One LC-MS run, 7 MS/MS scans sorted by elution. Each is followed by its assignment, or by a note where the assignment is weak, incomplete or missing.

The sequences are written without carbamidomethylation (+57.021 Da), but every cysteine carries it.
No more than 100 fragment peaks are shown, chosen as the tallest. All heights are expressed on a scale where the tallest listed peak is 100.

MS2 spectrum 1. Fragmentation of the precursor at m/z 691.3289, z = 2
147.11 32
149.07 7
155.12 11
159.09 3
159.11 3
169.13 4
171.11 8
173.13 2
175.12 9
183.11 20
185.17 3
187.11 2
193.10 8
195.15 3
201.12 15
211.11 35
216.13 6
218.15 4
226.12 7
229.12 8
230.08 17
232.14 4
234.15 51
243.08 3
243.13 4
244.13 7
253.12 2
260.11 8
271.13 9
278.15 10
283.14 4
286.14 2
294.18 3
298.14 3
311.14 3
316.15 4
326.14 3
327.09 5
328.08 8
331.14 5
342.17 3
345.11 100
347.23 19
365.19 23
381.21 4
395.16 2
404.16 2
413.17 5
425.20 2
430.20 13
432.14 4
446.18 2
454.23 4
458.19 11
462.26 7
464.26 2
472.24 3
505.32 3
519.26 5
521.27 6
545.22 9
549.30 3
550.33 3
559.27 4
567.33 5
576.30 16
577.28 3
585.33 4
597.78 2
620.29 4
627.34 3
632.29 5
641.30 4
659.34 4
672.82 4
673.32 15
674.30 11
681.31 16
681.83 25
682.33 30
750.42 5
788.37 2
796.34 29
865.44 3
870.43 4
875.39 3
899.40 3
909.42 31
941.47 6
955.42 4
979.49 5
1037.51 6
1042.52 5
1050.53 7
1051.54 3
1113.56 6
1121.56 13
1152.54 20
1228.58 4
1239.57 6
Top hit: MQAANDAEIVYR at M+1
Match confidence: likely
Annotation: 682.33 = precursor-NH3^2, 681.83 = precursor-H2O^2, 1121.56 = y10, 175.12 = y1, 260.11 = b2, 1050.53 = y9, 979.49 = y8, 331.14 = b3, 750.42 = y6, 243.08 = b2-NH3, 550.33 = y4, 865.44 = y7

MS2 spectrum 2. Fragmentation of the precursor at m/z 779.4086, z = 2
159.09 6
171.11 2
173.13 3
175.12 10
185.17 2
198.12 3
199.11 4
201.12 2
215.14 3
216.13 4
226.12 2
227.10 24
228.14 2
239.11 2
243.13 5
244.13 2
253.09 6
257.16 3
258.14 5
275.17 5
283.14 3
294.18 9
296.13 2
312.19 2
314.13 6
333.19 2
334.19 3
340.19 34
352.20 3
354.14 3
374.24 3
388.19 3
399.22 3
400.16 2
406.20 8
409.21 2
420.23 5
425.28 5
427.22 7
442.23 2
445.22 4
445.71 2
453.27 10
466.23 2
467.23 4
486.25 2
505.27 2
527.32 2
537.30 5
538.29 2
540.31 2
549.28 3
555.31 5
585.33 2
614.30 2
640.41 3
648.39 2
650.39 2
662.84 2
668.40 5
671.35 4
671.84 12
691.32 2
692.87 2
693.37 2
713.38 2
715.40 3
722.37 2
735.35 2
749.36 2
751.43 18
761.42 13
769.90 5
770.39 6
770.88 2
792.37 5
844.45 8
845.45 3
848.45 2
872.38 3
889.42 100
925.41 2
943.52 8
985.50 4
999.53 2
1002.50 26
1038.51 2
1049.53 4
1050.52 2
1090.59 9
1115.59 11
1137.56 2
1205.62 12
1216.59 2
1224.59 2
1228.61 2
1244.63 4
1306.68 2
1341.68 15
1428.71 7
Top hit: KSPEIIPGGEWTSR at M+1
Match confidence: near certain
Mods: none
Annotation: 889.42 = y8, 340.19 = internal PEI, 1002.50 = y9, 227.10 = internal PE, 1341.68 = y12, 671.84 = y12^2 isotope, 1115.59 = y10, 453.27 = internal PEII, 175.12 = y1, 427.22 = internal SPEI, 1428.71 = y13, 314.13 = internal SPE, 770.39 = precursor-NH3^2, 159.09 = imm(W), 668.40 = b6, 792.37 = y7, 243.13 = internal EI, 555.31 = b5, 537.30 = b5-H2O, 769.90 = precursor-H2O^2, 199.11 = b2-NH3, 671.35 = y12^2, 1244.63 = y11, 216.13 = b2, 549.28 = y4, 215.14 = internal EI-CO, 198.12 = b2-H2O, 527.32 = a5, 442.23 = b4, 538.29 = b5-NH3, 650.39 = b6-H2O, 662.84 = y12-NH3^2, 296.13 = internal SPE-H2O

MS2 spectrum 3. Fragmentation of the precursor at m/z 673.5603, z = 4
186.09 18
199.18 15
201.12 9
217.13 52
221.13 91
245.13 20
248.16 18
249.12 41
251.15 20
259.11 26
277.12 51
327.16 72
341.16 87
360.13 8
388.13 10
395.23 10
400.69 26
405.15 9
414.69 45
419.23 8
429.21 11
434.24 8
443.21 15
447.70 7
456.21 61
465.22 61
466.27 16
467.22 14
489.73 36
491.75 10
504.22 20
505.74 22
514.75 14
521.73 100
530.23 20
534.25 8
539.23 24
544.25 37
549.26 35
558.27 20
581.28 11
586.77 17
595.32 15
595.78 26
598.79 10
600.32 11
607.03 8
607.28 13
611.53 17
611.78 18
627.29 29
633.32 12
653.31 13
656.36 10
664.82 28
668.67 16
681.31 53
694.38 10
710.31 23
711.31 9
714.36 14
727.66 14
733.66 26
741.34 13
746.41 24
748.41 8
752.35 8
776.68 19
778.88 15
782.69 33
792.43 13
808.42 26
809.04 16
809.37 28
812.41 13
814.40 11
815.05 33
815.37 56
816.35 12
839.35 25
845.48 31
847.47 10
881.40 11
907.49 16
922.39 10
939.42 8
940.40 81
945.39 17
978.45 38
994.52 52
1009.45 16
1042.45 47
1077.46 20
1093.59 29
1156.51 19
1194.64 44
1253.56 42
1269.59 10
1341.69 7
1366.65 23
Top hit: FTPFAQRPDYYN[Deamidated]LHTEENYER
Match confidence: very likely
Mods: deamidation on N12
Error: +3.1 ppm
Annotation: 221.13 = a2, 940.40 = y7, 249.12 = b2, 815.05 = y19^3, 782.69 = y18^3, 733.66 = y17^3, 595.78 = y9^2, 839.35 = y6, 539.23 = y8^2, 710.31 = y5, 1077.46 = y8, 530.23 = y8-H2O^2, 611.78 = y19^4 isotope, 586.77 = y9-H2O^2, 611.53 = y19^4, 467.22 = y3, 816.35 = y12^2, 922.39 = y14^2

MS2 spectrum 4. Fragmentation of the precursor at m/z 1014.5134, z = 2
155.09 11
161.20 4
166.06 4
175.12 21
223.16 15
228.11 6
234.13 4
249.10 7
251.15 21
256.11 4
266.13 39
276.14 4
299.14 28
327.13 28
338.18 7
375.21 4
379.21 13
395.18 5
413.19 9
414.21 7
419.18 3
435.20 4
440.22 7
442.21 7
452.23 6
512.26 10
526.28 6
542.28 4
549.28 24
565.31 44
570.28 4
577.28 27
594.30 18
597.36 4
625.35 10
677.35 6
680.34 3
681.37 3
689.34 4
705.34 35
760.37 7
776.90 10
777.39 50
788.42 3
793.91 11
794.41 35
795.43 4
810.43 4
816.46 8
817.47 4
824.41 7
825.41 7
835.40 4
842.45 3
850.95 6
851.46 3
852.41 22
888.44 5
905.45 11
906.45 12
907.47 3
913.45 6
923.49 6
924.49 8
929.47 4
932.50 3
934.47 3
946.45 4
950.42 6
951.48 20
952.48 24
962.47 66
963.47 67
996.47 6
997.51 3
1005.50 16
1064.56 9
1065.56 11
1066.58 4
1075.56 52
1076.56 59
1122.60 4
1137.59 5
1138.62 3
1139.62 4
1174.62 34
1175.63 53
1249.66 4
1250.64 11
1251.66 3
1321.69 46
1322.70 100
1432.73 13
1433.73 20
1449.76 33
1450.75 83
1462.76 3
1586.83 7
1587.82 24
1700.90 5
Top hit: YYLHQFVIGQPDLNYR at M+2
Match confidence: near certain
Mods: none
Annotation: 1322.70 = y11 isotope, 1450.75 = y12 isotope, 963.47 = y8 isotope, 962.47 = y8, 1076.56 = y9 isotope, 1175.63 = y10 isotope, 1075.56 = y9, 777.39 = y6, 1321.69 = y11, 565.31 = y4, 794.41 = y13^2 isotope, 705.34 = b5, 1174.62 = y10, 1449.76 = y12, 299.14 = a2, 327.13 = b2, 577.28 = b4, 549.28 = a4, 952.48 = b7 isotope, 852.41 = b6, 175.12 = y1, 951.48 = b7, 1433.73 = y12-NH3 isotope, 1432.73 = y12-NH3, 379.21 = internal LHQ, 906.45 = y7 isotope, 905.45 = y7, 793.91 = y13^2, 1065.56 = b8 isotope, 512.26 = internal HQFV, 413.19 = internal HQF, 1064.56 = b8, 414.21 = internal YLH, 825.41 = a6 isotope, 440.22 = b3, 760.37 = y6-NH3, 338.18 = y2, 824.41 = a6, 452.23 = y3, 677.35 = a5, 526.28 = internal LHQF, 435.20 = y3-NH3, 680.34 = y5

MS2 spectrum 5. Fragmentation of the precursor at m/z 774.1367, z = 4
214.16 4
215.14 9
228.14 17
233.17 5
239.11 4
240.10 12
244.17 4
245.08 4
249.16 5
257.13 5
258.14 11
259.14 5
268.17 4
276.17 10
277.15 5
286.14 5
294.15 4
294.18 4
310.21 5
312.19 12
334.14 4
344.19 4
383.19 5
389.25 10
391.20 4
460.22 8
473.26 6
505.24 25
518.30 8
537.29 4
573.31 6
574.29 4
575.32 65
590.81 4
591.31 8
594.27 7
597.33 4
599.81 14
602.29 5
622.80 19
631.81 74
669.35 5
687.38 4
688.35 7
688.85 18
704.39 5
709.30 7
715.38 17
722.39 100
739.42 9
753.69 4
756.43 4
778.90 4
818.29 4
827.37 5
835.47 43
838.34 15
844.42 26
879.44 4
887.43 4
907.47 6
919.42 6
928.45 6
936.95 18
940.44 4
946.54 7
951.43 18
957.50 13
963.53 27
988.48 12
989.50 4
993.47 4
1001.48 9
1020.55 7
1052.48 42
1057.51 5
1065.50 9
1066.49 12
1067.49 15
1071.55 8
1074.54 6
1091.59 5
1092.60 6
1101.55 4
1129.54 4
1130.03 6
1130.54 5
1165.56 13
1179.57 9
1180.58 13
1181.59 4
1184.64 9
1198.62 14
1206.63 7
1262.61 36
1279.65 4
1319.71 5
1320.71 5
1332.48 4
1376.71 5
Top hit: KFNDPIEINLKEN[Deamidated]SNDEQQLFGELTR at M+1
Match confidence: likely
Competing matches: KFNDPIEINLKENSN[Deamidated]DEQQLFGELTR at M+1 - long shot
Annotation under the best match: 722.39 = y6, 575.32 = y5, 835.47 = y7, 963.53 = y8, 844.42 = b7, 505.24 = b4, 936.95 = b16^2, 228.14 = internal IN, 715.38 = b6, 957.50 = b8, 1180.58 = y20-H2O^2, 258.14 = internal KE, 276.17 = b2, 389.25 = y3, 1065.50 = b18^2, 215.14 = internal LT, 1001.48 = b17^2, 1184.64 = b10, 1071.55 = b9, 518.30 = y4, 473.26 = y8-H2O^2, 1092.60 = y9 isotope, 928.45 = b16-NH3^2, 1091.59 = y9, 602.29 = b5, 257.13 = internal QQ, 259.14 = b2-NH3, 537.29 = y9-H2O^2, 334.14 = internal FGE, 1129.54 = b19^2, 245.08 = internal EN[Deamidated], 778.90 = b13^2, 879.44 = b15^2, 687.38 = a6

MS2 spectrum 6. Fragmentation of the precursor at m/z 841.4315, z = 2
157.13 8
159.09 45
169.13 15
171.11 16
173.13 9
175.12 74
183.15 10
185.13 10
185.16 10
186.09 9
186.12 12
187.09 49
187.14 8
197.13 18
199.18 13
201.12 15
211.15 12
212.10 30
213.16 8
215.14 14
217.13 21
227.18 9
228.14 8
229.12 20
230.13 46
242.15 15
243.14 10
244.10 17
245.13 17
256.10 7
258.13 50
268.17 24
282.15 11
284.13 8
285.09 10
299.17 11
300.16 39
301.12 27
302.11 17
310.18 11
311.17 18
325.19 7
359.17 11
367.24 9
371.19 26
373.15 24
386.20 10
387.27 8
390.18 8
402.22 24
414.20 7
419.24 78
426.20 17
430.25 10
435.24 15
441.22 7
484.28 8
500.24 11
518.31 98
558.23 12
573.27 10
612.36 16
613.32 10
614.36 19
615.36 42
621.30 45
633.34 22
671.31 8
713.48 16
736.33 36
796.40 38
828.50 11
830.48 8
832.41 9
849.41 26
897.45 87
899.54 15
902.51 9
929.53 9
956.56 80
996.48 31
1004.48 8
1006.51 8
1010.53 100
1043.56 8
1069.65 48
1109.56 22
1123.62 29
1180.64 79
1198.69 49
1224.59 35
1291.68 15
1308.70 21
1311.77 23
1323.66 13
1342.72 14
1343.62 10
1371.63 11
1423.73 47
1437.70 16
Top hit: AWDQGLLTYDVPFR at M+1
Match confidence: very likely
Mods: none
Annotation: 1010.53 = y8, 518.31 = y4, 897.45 = y7, 1180.64 = y10, 419.24 = y3, 175.12 = y1, 258.13 = b2, 1423.73 = y12, 230.13 = a2, 159.09 = imm(W), 796.40 = y6, 1123.62 = y9, 301.12 = internal DQG, 373.15 = b3, 402.22 = y3-NH3, 633.34 = y5, 1308.70 = y11, 1291.68 = y11-NH3, 558.23 = b5, 299.17 = internal QGL, 832.41 = precursor-NH3^2, 671.31 = b6

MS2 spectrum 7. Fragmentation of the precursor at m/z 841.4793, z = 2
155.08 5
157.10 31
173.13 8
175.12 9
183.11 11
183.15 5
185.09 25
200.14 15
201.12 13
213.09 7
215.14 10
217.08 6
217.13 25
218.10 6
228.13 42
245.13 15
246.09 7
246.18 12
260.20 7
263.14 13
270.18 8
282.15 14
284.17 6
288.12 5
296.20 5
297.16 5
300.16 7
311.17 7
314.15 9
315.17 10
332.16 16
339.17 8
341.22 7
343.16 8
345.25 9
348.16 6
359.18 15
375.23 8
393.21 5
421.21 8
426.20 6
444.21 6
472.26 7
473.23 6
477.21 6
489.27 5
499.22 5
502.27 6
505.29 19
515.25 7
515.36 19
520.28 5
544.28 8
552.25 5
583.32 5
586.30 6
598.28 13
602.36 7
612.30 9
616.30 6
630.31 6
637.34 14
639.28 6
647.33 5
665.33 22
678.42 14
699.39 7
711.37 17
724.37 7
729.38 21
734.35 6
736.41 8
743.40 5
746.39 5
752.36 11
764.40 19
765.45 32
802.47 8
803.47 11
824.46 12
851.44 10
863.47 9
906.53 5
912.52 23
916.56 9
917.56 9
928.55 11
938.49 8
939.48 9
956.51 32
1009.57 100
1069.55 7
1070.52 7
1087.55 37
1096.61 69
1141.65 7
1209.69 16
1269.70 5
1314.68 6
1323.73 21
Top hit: [Acetyl]-GSIIQNVVNNLIIDK
Match confidence: long shot
Annotation: 637.34 = b6-H2O, 282.15 = b3-H2O, 928.55 = y8, 375.23 = y3, 736.41 = b7-H2O, 1141.65 = y10, 300.16 = b3, 1269.70 = y11

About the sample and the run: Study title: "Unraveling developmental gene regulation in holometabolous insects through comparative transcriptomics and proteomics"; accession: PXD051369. This sample is of Bombyx mori origin. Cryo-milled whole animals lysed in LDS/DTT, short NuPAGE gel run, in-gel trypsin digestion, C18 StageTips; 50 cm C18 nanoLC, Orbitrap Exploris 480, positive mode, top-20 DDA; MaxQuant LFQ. Sample details: material: whole animal; time: pupa, day 3 post-pupation; stage: pupa. Proteins were digested with trypsin. Run on Orbitrap Exploris 480, fragmented with HCD.